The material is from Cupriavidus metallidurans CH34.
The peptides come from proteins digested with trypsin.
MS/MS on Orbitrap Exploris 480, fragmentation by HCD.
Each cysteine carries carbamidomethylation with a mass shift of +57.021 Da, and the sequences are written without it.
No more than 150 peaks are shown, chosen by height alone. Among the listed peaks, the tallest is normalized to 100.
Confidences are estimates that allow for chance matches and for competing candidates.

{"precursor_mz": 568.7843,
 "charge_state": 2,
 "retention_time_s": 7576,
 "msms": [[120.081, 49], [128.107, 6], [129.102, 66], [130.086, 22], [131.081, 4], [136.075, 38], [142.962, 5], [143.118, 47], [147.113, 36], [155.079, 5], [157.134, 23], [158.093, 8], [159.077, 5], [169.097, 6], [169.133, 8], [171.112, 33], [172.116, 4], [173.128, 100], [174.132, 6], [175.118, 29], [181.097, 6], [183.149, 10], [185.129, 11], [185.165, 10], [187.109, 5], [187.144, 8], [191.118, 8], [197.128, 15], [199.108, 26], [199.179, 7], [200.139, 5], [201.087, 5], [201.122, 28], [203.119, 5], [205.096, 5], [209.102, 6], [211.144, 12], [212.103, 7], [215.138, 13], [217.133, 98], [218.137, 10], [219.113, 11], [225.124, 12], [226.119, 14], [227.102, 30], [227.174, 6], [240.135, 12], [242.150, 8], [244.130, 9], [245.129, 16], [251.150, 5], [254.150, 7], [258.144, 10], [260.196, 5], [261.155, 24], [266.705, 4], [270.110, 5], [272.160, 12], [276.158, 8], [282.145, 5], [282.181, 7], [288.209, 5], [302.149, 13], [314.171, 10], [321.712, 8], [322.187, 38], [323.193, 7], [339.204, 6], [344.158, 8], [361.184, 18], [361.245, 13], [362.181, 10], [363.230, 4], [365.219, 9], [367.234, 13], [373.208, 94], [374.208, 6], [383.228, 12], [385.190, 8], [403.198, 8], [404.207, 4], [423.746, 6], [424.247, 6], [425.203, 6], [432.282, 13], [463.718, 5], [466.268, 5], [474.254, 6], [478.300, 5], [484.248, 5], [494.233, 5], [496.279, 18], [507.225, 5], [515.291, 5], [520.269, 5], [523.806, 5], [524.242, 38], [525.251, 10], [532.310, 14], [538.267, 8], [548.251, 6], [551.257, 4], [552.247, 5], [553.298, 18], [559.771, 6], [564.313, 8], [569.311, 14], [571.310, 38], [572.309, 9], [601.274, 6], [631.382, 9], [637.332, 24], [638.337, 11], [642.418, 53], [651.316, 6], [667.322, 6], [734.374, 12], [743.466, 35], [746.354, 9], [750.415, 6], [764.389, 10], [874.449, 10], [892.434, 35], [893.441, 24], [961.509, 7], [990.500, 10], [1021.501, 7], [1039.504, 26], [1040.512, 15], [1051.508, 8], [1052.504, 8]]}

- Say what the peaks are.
  y1 +K 147.113 | y2 +E 276.158 | y3 +P 373.208 | y4 +T 474.254 | y5 +P 571.310 | y6 +Y 734.374 | y8 +GT 892.434 | y9 +F 1039.504 | b2 +PF 245.129 | b3 +G 302.149 | b4 +T 403.198 | y1-H2O 129.102 | y1-NH3 130.086 | y2-H2O 258.144 | y5-H2O 553.298 | y9-H2O 1021.501 | b4-H2O 385.190 | b5-H2O 548.251 | b7-H2O 746.354 | a2 217.133 | p-H2O(2+) 559.771 | internal PTPE 425.203 | imm F 120.081 | imm Y 136.075 | a2 13C 218.137 | y3 13C 374.208 | y5 13C 572.309 | y8 13C 893.441 | y9 13C 1040.512

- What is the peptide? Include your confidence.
  1. PFGTYPTPEK (99%)

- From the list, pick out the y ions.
  y1, y2, y3, y4, y5, y6, y8 and y9.

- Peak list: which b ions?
  b2, b3 and b4.

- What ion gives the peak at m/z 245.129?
  m/z 245.129 is labelled b2, which refers to the first 2 residues (PF), charge 1+.